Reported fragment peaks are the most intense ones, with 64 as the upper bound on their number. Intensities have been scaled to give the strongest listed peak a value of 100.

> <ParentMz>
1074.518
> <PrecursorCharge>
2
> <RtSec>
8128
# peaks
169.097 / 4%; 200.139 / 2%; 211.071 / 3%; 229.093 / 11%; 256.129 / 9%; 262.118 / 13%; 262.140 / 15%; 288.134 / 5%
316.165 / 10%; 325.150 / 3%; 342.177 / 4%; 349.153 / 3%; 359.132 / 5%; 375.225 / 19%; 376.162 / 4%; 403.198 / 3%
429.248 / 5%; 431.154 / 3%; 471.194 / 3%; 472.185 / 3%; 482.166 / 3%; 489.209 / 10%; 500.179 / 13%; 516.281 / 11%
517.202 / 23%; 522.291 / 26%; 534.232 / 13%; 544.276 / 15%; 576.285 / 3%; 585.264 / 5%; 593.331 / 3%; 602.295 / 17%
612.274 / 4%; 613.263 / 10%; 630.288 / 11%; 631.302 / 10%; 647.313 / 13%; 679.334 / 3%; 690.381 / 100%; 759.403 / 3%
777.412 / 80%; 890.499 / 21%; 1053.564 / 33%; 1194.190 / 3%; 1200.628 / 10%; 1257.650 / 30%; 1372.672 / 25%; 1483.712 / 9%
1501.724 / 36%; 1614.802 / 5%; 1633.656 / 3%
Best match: ASFNNIEDGFYISPAFLDK
Match confidence: almost certain
Modifications: none | Elemental formula: C100H142N22O31 | Monoisotopic mass: 2147.0211 Da | Bonds covered: 13 of 18 | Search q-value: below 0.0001 | Observed mass: 2147.021 Da | Residues whose order the peaks leave open: A1-N5, D18-K19
Interpreted peaks:
y2 262.140
y3 375.225
y4 522.291
y5 593.331
y6 690.381
y7 777.412
y8 890.499
y9 1053.564
y10 1200.628
y11 1257.650
y12 1372.672
y13 1501.724
y14 1614.802
b5 534.232
b6 647.313
y7-18 759.403
y13-18 1483.712
b3-18 288.134
b5-17 517.202
b6-17 630.288
internal-PA 169.097
internal-NN 229.093
internal-SPA 256.129
internal-FN 262.118
internal-PAF 316.165
internal-NNI 342.177
internal-SFN 349.153
internal-FNN 376.162
internal-SPAF 403.198
internal-PAFL 429.248
internal-PAFLD 544.276

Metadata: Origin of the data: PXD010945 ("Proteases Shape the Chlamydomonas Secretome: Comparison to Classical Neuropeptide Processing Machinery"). Species of origin: Chlamydomonas reinhardtii. Sample details: material: soluble secretome of mating gametes; extract: SDS-PAGE gel slice, tryptic digest. The digestion used trypsin. The instrument in this experiment was Orbitrap Fusion.